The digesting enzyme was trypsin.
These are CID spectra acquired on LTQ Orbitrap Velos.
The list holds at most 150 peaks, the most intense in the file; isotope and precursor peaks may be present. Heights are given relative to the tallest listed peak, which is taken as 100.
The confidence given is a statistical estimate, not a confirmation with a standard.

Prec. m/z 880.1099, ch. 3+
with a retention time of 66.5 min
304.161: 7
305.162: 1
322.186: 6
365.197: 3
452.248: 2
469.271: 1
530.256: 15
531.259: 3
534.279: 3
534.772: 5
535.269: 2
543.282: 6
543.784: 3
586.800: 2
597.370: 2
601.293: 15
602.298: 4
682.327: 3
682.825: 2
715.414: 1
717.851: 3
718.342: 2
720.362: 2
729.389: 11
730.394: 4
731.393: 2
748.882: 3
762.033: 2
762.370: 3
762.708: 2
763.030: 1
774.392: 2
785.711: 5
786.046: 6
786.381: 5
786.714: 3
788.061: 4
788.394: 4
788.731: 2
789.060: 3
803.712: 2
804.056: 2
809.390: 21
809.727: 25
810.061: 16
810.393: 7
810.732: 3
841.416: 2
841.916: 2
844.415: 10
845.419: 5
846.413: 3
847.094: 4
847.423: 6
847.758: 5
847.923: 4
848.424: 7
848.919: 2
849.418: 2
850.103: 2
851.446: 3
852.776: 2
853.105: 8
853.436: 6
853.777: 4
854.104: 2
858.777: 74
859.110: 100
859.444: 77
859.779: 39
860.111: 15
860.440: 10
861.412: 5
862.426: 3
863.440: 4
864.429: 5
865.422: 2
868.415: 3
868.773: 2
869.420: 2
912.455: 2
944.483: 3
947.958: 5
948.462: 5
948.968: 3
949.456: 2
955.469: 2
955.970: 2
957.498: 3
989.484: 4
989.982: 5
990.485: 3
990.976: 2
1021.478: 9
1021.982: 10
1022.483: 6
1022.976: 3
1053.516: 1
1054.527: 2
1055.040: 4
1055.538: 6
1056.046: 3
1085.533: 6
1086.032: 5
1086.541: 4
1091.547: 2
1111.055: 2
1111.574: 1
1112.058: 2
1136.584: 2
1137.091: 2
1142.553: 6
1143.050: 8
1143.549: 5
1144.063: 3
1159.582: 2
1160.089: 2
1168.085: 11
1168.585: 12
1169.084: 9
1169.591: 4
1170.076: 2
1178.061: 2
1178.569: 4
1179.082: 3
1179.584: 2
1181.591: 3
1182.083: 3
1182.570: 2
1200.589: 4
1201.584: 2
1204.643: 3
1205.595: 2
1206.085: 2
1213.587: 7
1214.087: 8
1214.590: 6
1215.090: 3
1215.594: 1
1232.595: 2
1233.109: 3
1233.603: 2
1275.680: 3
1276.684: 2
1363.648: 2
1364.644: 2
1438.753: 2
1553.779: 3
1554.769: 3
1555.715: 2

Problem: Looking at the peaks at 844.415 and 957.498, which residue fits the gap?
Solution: The spacing comes out at 113.083. That corresponds to leucine or isoleucine (L/I), residue mass 113.084.

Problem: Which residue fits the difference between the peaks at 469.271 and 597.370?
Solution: Gap 128.099: lysine (K), residue mass 128.095.

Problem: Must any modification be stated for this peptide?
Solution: Yes. Modification(s): oxidation on M7.

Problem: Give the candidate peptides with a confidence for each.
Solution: VLAANKM(+15.99)AEFLAYDQIDKAPEER - almost certain, 99%

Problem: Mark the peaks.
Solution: 304.161 is y2; 530.256 is y4; 601.293 is y5; 729.389 is y6; 365.197 is y6^2; 844.415 is y7; 957.498 is y8; 543.282 is y9^2; 1200.589 is y10; 1363.648 is y11; 682.327 is y11^2; 717.851 is y12^2; 774.392 is y13^2; 912.455 is y15^2; 947.958 is y16^2; 1021.478 is y17^2; 1085.533 is y18^2; 1142.553 is y19^2; 1178.061 is y20^2; 785.711 is y20^3; 1213.587 is y21^2; 809.390 is y21^3; 469.271 is b5; 597.370 is b6; 944.483 is b9; 1091.547 is b10; 1204.643 is b11; 1275.680 is b12; 1438.753 is b13; 1553.779 is b14; 841.416 is b15^2; 955.469 is b17^2; 1055.040 is b19^2; 1168.085 is b21^2; 1232.595 is b22^2; 534.279 is y9-H2O^2; 534.772 is y9-NH3^2; 989.484 is y17-CH4SO^2; 1181.591 is y21-CH4SO^2; 452.248 is b5-NH3; 1159.582 is b21-NH3^2; 858.777 is prec-CH4SO^3; 305.162 is y2 iso1; 531.259 is y4 iso1; 535.269 is y9-NH3^2 iso1; 543.784 is y9^2 iso1; 602.298 is y5 iso1; 682.825 is y11^2 iso1; 730.394 is y6 iso1; 731.393 is y6 iso2; 786.046 is y20^3 iso1; 786.381 is y20^3 iso2; 786.714 is y20^3 iso3; 809.727 is y21^3 iso1; 810.061 is y21^3 iso2; 810.393 is y21^3 iso3; 841.916 is b15^2 iso1; 845.419 is y7 iso1; 859.110 is prec-CH4SO^3 iso1; 859.444 is prec-CH4SO^3 iso2; 859.779 is prec-CH4SO^3 iso3; 948.462 is y16^2 iso1; 948.968 is y16^2 iso2; 955.970 is b17^2 iso1; 989.982 is y17-CH4SO^2 iso1; 990.485 is y17-CH4SO^2 iso2; 1021.982 is y17^2 iso1; 1022.483 is y17^2 iso2; 1022.976 is y17^2 iso3; 1055.538 is b19^2 iso1; 1056.046 is b19^2 iso2; 1086.032 is y18^2 iso1; 1086.541 is y18^2 iso2; 1143.050 is y19^2 iso1; 1143.549 is y19^2 iso2; 1160.089 is b21-NH3^2 iso1; 1168.585 is b21^2 iso1; 1169.084 is b21^2 iso2; 1169.591 is b21^2 iso3; 1178.569 is y20^2 iso1; 1182.083 is y21-CH4SO^2 iso1; 1201.584 is y10 iso1; 1214.087 is y21^2 iso1; 1214.590 is y21^2 iso2; 1215.090 is y21^2 iso3; 1276.684 is b12 iso1; 1364.644 is y11 iso1